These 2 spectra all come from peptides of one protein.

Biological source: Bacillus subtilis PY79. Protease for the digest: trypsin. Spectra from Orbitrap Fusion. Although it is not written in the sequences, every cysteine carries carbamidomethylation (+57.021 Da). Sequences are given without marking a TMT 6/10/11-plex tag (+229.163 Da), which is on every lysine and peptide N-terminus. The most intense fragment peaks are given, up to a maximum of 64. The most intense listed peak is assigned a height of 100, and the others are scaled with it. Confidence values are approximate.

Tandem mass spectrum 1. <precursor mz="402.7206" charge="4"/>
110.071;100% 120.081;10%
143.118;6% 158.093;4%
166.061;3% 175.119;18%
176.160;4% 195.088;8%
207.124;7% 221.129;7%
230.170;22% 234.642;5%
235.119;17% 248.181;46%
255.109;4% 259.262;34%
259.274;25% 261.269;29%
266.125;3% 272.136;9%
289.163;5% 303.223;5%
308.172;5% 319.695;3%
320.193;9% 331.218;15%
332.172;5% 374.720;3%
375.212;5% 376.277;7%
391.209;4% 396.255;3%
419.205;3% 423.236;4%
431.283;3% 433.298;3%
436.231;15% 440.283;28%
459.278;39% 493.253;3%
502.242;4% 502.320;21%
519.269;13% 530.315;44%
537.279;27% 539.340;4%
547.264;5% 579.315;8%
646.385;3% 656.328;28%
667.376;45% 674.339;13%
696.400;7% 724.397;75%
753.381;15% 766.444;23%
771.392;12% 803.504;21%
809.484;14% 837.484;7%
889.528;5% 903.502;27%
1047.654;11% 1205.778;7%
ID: TAGAHGIPHTFNR (confident)
Annotated peaks: {"175.119": "y1", "289.163": "y2", "436.231": "y3", "537.279": "y4", "674.339": "y5", "771.392": "y6", "331.218": "b1", "459.278": "b3", "530.315": "b4", "667.376": "b5", "724.397": "b6", "837.484": "b7", "158.093": "y1-NH3", "272.136": "y2-NH3", "419.205": "y3-NH3", "519.269": "y4-H2O", "656.328": "y5-H2O", "753.381": "y6-H2O", "303.223": "a1", "431.283": "a3", "502.320": "a4", "696.400": "a6", "809.484": "a7", "195.088": "HG internal", "207.124": "PH-CO internal", "235.119": "PH internal", "266.125": "GAH internal", "308.172": "HGI internal", "110.071": "imm(H)", "120.081": "imm(F)", "230.170": "cleaved tag"}

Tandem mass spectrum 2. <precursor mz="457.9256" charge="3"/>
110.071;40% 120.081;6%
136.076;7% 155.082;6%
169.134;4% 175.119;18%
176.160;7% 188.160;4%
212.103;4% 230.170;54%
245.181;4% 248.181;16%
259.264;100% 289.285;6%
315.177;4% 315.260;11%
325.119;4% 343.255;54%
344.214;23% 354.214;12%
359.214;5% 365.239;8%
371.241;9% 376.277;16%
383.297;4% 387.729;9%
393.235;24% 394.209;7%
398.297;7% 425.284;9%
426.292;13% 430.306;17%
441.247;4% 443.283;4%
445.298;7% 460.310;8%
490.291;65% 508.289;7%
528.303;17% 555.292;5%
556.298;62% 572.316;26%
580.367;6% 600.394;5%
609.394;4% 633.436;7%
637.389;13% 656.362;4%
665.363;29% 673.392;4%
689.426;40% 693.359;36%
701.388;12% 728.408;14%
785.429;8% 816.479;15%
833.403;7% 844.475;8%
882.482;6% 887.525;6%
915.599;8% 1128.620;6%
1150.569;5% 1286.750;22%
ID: LM(+15.99)PGGVNSPVR (confident)
Annotated peaks: {"175.119": "y1", "371.241": "y3", "572.316": "y5", "728.408": "y7", "785.429": "y8", "882.482": "y9", "343.255": "b1", "490.291": "b2", "701.388": "b5", "354.214": "y3-NH3", "441.247": "y4-NH3", "555.292": "y5-NH3", "426.292": "b2-CH4SO", "580.367": "b4-CH4SO", "637.389": "b5-CH4SO", "315.260": "a1", "673.392": "a5", "212.103": "PGG internal", "230.170": "cleaved tag"}

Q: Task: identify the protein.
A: Glutamate-1-semialdehyde 2,1-aminomutase (hemL, P30949).

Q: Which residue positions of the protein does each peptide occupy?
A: LMPGGVNSPVR (17-27), TAGAHGIPHTFNR (340-352).

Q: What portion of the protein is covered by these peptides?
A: Coverage 6% (24/430 residues).